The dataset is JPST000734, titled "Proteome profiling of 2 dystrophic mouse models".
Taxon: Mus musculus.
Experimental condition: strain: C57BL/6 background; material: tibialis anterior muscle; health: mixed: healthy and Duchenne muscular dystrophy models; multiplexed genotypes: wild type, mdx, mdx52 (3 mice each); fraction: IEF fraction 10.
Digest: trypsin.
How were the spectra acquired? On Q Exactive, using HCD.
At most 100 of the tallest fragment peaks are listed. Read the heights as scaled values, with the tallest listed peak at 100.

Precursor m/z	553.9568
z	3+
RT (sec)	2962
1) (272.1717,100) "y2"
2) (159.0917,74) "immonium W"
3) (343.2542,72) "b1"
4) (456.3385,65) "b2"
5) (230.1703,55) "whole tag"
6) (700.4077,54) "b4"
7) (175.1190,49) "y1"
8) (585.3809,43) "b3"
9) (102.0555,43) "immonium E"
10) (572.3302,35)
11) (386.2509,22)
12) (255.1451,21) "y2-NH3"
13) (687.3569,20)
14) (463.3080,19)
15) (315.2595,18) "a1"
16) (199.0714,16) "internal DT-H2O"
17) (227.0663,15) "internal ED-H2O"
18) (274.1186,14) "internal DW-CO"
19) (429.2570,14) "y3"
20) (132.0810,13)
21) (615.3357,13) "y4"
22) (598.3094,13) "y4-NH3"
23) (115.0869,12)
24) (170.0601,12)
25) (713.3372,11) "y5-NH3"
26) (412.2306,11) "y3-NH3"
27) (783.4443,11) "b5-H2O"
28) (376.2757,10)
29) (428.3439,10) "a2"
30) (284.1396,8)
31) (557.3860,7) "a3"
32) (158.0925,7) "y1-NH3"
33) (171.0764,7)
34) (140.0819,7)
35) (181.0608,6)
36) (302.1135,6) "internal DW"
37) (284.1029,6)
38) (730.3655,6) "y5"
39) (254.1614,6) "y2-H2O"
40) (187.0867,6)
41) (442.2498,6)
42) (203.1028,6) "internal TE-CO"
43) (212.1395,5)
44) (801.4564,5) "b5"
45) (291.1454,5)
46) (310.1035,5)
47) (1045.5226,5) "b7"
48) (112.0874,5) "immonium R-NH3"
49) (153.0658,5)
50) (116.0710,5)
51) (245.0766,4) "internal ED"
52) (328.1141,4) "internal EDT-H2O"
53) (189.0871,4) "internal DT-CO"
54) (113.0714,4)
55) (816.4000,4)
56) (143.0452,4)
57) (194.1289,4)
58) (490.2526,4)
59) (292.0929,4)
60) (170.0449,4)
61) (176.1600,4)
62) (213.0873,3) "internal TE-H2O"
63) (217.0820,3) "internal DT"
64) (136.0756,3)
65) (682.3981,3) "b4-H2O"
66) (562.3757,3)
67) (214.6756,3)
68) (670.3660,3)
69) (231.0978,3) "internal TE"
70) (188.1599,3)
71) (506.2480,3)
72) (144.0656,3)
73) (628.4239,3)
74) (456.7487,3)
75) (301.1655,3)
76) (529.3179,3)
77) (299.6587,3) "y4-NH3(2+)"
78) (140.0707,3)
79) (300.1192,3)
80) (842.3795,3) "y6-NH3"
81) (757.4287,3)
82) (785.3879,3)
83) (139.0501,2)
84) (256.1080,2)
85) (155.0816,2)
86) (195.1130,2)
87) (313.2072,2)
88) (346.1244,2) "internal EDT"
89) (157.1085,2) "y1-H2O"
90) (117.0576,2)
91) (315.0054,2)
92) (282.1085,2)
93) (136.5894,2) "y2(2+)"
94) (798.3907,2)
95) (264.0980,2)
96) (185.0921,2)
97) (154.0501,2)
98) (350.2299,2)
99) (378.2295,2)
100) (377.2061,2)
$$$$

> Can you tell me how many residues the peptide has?
The peptide is 11 residues long.

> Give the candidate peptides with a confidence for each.
(tmt)-LIEDTEDWR(cit)PR - 90%